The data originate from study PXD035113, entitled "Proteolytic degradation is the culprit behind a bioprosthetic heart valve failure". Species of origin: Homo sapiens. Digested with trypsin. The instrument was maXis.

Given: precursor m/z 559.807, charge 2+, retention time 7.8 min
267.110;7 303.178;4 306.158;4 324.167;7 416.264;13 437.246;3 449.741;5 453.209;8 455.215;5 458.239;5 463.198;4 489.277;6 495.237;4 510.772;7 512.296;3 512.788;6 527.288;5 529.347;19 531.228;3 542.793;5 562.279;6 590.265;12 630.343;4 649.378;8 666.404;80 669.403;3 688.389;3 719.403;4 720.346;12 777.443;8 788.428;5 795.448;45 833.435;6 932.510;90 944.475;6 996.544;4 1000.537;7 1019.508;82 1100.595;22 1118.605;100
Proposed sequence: VSHEHLLQR (0.99)
PTMs: none
Molecular formula: C48H79N17O14
Matched intensity: 65%
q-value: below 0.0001
Organism: Homo sapiens
Observed mass: 1117.599 Da
Order not shown by the fragments: V1-S2, Q8-R9
Marked peaks: 267.110: int HE, 303.178: y2, 306.158: b3-H2O, 324.167: b3, 416.264: y3, 453.209: b4, 458.239: y7-NH3^2, 529.347: y4, 590.265: b5, 649.378: y5-NH3, 666.404: y5, 777.443: y6-H2O, 795.448: y6, 932.510: y7, 1118.605: parent